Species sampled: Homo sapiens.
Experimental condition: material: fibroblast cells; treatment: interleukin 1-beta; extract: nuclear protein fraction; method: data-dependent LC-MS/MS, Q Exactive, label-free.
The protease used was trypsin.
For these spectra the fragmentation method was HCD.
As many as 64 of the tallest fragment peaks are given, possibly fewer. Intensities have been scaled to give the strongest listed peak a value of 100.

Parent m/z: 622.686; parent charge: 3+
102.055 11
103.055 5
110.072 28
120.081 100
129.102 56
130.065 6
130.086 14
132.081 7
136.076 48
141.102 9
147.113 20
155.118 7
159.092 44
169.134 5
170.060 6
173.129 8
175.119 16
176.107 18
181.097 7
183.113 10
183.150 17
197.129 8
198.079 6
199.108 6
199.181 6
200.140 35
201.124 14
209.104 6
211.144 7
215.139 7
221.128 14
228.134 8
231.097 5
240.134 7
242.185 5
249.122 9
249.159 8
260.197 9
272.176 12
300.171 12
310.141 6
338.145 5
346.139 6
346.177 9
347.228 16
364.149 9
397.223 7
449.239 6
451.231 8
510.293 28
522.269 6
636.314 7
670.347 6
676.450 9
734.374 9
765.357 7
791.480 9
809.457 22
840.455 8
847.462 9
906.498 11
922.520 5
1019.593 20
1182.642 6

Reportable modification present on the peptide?
No modification to report.

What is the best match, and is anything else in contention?
FTDIKEIPLWIYSLK (confidence 0.99)

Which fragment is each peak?
y1: 147.113
y2: 260.197
y3: 347.228
y4: 510.293
y6: 809.457
y8: 1019.593
b2: 249.122
b3: 364.149
b6: 734.374
b7: 847.462
y1-H2O: 129.102
y1-NH3: 130.086
y2-H2O: 242.185
b3-H2O: 346.139
a2: 221.128
int(SL-CO): 173.129
int(SL-H2O): 183.113
int(IP-CO): 183.150
int(SL): 201.124
int(IP): 211.144
int(LW-CO): 272.176
int(LW): 300.171
int(PLW): 397.223
immonium E: 102.055
immonium F: 120.081
immonium Y: 136.076
immonium W: 159.092

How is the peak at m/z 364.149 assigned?
The annotation at m/z 364.149 is b3, which stands for the first 3 residues (FTD), charge 1+.